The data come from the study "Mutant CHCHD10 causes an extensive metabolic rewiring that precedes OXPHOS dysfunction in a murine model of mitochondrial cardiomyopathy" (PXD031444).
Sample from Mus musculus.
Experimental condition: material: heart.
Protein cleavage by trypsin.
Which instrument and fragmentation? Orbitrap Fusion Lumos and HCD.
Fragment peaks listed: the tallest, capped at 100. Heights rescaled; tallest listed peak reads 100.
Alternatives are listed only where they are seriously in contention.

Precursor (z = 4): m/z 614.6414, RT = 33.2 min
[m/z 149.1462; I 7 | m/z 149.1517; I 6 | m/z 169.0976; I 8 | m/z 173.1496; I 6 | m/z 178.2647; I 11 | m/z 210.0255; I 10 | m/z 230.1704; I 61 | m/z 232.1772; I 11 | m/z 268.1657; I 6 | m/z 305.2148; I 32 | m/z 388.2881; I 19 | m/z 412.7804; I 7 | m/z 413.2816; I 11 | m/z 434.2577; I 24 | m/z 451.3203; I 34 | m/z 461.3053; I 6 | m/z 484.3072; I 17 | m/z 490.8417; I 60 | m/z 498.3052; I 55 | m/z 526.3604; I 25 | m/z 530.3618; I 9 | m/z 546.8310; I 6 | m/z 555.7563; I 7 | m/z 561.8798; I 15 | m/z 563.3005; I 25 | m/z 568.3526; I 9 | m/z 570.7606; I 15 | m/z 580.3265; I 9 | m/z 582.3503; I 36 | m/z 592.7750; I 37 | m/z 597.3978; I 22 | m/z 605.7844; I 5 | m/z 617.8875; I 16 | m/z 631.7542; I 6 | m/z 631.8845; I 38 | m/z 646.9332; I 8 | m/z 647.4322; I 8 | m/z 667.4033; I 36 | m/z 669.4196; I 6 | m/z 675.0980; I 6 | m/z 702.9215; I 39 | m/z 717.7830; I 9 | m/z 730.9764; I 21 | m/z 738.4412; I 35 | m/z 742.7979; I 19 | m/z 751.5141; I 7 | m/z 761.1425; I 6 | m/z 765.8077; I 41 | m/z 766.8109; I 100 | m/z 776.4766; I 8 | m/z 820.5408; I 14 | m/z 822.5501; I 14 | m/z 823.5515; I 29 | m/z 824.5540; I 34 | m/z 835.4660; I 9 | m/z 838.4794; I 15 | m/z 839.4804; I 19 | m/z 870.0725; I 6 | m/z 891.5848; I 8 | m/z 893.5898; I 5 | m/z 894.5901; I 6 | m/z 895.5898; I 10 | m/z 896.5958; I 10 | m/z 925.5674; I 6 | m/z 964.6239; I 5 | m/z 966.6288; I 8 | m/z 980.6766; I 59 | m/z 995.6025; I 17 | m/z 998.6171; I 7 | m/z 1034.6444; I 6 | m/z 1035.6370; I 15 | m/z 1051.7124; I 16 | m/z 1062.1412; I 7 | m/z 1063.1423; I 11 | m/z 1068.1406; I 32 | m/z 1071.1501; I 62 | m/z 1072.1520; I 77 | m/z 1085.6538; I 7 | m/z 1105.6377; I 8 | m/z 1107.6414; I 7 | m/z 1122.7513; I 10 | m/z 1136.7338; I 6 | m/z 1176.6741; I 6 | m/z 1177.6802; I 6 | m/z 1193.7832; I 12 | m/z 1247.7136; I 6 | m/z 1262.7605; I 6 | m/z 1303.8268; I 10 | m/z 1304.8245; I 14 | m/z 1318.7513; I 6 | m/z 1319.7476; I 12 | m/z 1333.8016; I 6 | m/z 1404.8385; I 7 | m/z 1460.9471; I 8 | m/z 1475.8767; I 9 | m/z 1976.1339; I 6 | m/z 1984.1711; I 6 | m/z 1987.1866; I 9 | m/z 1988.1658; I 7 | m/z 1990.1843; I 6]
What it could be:
* [TMTpro]-EEK[TMTpro]PAVAAAPK[TMTpro]K[TMTpro] (confidence 0.99)
Mods: a TMTpro tag on the N-terminus, a TMTpro tag on K3, a TMTpro tag on K11 and a TMTpro tag on K12
Molecular formula: C87[13C]28H195N19[15N]8O29
Precursor error: +2.0 ppm
Explained intensity: 40%
Bond coverage: 10 of 11
Protein match: Alpha-crystallin B chain (Cryab, P23927)
Protein positions: 164-175
Species: Mus musculus
Precursor neutral mass: 2454.536 Da
Order taken from the database: P10-K11
Peak identities:
268.1657	int. PAV
305.2148	tag ion
434.2577	b1
451.3203	y1
490.8417	y3(2+)
498.3052	b3(2+)
526.3604	y4(2+)
546.8310	b4(2+)
561.8798	y5(2+)
563.3005	b2
582.3503	b5(2+)
597.3978	y6(2+)
631.7542	y10(3+)
631.8845	b6(2+)
646.9332	y7(2+)
647.4322	y7(2+) isotope
667.4033	b7(2+)
702.9215	b8(2+)
730.9764	y9(2+)
738.4412	b9(2+)
980.6766	y3
995.6025	b3
1051.7124	y4
1122.7513	y5
1193.7832	y6
1262.7605	b6
1333.8016	b7
1404.8385	b8
1460.9471	y9
1475.8767	b9